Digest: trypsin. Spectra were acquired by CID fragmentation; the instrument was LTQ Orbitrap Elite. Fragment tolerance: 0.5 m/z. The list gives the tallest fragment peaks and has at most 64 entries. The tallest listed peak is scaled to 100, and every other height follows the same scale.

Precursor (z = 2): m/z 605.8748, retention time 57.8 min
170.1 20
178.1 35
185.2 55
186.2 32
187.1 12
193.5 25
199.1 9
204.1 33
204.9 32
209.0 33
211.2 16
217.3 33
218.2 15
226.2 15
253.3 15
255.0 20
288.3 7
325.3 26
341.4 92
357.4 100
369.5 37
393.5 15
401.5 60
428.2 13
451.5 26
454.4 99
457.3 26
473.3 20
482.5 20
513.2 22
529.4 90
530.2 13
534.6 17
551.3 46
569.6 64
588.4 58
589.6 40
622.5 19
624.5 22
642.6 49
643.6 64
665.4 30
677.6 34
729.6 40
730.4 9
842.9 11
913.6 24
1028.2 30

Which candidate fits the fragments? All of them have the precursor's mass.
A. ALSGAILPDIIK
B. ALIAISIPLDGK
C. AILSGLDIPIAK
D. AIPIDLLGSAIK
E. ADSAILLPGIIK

Answer B: ALIAISIPLDGK. Count the b and y ions that match: 2 for A, 11 for B, 5 for C, 2 for D and 2 for E.

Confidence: 0.99
What each peak is: 204.1 y2 | 529.4 y5 | 642.6 y6 | 729.6 y7 | 842.9 y8 | 913.6 y9 | 457.3 y9(2+) | 185.2 b2 | 369.5 b4 | 482.5 b5 | 569.6 b6 | 624.5 y6-H2O | 730.4 y7 isotope